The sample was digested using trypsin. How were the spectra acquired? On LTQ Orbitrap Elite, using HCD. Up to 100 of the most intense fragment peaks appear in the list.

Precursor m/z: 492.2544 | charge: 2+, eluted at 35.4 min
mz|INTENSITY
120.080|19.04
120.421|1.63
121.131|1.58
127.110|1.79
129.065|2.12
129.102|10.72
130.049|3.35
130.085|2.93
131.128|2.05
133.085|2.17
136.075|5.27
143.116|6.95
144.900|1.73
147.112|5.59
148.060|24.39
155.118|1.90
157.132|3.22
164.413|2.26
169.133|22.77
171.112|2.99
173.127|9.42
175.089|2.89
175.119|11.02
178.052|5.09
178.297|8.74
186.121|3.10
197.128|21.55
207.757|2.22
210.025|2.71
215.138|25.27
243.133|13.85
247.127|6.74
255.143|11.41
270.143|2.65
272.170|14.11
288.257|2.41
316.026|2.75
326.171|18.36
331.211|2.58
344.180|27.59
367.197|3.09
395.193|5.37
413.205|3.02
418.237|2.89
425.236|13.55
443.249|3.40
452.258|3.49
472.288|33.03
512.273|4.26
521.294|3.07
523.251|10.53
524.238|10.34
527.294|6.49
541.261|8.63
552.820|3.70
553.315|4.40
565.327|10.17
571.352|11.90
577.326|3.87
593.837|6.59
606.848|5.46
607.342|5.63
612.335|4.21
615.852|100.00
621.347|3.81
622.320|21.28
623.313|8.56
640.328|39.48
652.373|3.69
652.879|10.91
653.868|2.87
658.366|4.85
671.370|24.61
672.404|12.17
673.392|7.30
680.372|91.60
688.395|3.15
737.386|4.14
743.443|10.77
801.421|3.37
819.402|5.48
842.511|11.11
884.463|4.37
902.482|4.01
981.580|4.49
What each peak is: 148.06 y1, 247.13 y2, 344.18 y3, 443.25 y4, 541.26 b5, 640.33 b6, 737.39 b7, 130.05 y1-H2O, 326.17 y3-H2O, 425.24 y4-H2O, 395.19 b4-NH3, 523.25 b5-H2O, 524.24 b5-NH3, 622.32 b6-H2O, 612.34 a6, 413.21 internal SPVE
Best match: QSPVEVPVE
Confidence in the match: secure
Error: -2.9 ppm | Explained intensity: 24% | Backbone bonds with an ion: 4 of 8 | Observed mass: 982.494 Da | Residues whose order the peaks leave open: Q1-E5